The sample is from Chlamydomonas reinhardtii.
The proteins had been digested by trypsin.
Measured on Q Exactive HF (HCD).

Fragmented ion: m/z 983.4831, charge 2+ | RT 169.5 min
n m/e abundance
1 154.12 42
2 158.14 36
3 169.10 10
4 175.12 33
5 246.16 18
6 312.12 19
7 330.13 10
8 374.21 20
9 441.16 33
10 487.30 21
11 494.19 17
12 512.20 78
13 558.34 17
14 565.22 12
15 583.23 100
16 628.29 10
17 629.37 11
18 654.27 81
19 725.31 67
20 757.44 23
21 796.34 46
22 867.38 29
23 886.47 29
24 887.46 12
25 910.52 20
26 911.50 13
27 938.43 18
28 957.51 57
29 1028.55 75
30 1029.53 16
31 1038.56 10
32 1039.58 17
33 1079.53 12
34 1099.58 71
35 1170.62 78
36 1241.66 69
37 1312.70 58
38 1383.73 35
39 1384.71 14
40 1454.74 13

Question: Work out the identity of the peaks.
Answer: [(175.12, "y1 +R"), (246.16, "y2 +A"), (374.21, "y3 +Q"), (487.30, "y4 +L"), (558.34, "y5 +A"), (629.37, "y6 +A"), (757.44, "y7 +Q"), (886.47, "y8 +E"), (957.51, "y9 +A"), (1028.55, "y10 +A"), (1099.58, "y11 +A"), (1170.62, "y12 +A"), (1241.66, "y13 +A"), (1312.70, "y14 +A"), (1383.73, "y15 +A"), (312.12, "b3 +[-17.0265]-QAE"), (441.16, "b4 +E"), (512.20, "b5 +A"), (583.23, "b6 +A"), (654.27, "b7 +A"), (725.31, "b8 +A"), (796.34, "b9 +A"), (867.38, "b10 +A"), (938.43, "b11 +A"), (494.19, "b5-H2O"), (565.22, "b6-H2O"), (330.13, "internal AEE")]

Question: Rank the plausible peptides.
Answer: [-17.0265]-QAEEAAAAAAAAAEQAALQAR
Certainty: 99%
Runners-up: none found

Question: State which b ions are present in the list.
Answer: b3, b4, b5, b6, b7, b8, b9, b10 and b11.

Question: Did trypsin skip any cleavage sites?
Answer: Missed sites: 0.

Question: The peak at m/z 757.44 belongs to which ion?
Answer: The signal at m/z 757.44 corresponds to y7, namely the last 7 residues (QAALQAR), charge 1+.